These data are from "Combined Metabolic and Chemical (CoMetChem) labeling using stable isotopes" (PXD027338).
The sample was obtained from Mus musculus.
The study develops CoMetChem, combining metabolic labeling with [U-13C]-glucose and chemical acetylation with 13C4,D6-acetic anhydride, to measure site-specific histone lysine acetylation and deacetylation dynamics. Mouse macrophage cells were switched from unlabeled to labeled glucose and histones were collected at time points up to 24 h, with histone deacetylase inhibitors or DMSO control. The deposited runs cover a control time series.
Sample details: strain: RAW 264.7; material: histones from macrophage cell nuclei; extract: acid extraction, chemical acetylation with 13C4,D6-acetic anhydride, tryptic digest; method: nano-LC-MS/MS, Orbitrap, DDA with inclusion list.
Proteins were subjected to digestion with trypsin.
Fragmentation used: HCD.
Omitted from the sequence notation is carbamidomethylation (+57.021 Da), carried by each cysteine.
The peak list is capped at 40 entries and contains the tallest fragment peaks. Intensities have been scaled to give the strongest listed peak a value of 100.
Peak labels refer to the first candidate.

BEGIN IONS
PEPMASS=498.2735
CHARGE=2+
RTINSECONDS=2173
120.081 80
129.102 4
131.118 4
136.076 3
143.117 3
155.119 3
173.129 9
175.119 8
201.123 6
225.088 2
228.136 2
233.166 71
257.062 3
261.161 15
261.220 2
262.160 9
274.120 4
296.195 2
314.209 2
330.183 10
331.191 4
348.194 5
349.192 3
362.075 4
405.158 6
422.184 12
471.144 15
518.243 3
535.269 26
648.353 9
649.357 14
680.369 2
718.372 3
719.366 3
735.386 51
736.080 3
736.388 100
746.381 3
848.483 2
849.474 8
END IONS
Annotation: {"y1 +R": 175.119, "y3 +CS": 422.184, "y4 +L": 535.269, "y5 +I": 648.353, "y6 +S": 735.386, "b2 +FL": 261.161, "b3 +S": 348.194, "y3-17": 405.158, "y4-17": 518.243, "b3-18": 330.183, "a2": 233.166, "int(LS-28)": 173.129, "int(LS)": 201.123, "int(LSI)": 314.209, "Imm-F": 120.081}
Leading candidate: FLSILCSR
Conf.: secure
Modified residues: only the fixed ones | Molecular formula: C44H74N12O12S | Calculated monoisotopic mass: 994.5270 Da | Error: +5.5 ppm | Explained intensity: 60% | Bonds covered: 5 of 7 | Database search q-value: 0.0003 | Taxon: Mus musculus | Measured neutral mass: 994.532 Da | Order not shown by the fragments: F1-L2, C6-S7